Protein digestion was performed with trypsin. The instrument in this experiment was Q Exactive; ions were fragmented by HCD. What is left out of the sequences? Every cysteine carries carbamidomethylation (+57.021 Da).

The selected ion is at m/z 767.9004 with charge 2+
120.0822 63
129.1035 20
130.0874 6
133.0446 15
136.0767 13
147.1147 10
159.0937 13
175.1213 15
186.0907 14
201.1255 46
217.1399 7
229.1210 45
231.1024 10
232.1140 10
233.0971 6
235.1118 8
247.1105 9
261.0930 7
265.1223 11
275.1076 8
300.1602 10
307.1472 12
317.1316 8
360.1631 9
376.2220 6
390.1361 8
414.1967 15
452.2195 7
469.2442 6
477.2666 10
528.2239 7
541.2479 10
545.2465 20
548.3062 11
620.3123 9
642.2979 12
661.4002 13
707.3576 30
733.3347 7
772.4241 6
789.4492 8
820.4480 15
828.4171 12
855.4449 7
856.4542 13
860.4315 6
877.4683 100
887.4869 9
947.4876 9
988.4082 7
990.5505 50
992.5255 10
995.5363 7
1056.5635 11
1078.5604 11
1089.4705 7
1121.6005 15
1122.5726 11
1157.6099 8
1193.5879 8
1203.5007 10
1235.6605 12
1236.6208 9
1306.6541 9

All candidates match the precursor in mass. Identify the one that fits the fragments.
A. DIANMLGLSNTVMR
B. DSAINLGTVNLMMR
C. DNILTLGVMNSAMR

Option A: DIANMLGLSNTVMR. Series b and y, matched ions: 13 for A, 1 for B and 1 for C.

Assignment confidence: 0.99
Matched peaks:
877.4683 → y8
990.5505 → y9
201.1255 → a2
229.1210 → b2
707.3576 → y6
545.2465 → b5
1121.6005 → y10
820.4480 → y7
414.1967 → b4
175.1213 → y1
186.0907 → internal AN
828.4171 → b8
1235.6605 → y11
300.1602 → b3
1306.6541 → y12
620.3123 → y5
317.1316 → internal ANM
528.2239 → b5-NH3
860.4315 → y8-NH3